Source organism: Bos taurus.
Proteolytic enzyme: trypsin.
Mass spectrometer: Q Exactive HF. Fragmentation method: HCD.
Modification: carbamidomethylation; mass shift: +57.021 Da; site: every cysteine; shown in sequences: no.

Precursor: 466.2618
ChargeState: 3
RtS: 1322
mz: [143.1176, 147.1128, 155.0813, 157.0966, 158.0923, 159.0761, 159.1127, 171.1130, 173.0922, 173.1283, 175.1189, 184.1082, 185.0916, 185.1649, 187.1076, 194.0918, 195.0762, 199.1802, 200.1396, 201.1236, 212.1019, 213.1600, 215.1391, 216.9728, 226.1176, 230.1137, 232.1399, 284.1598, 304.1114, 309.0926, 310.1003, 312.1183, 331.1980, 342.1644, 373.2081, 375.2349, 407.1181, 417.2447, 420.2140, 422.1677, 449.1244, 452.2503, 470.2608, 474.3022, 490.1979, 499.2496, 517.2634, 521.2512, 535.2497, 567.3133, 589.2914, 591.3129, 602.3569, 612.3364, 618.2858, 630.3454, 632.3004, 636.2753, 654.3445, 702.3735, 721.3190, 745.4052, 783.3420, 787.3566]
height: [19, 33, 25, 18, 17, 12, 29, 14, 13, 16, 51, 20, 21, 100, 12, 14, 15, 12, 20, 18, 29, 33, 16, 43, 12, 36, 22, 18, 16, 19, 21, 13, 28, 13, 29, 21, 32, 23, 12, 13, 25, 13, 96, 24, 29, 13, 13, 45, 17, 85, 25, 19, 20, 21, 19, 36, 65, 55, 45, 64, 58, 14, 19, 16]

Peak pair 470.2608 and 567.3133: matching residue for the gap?
The distance between the peaks is 97.0525, which fits the residue mass of proline (P), 97.0528.

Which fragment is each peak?
147.1128 y1, 373.2081 y3, 187.1076 y3++, 470.2608 y4, 567.3133 y5, 284.1598 y5++, 654.3445 y6, 200.1396 b2, 517.2634 b5, 630.3454 b6, 452.2503 y4-H2O, 499.2496 b5-H2O, 612.3364 b6-H2O

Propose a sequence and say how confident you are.
AKSETILSPPPEK
Confidence in the match: 0.99

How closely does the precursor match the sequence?
Calc. m/z 466.2609, error +1.9 ppm.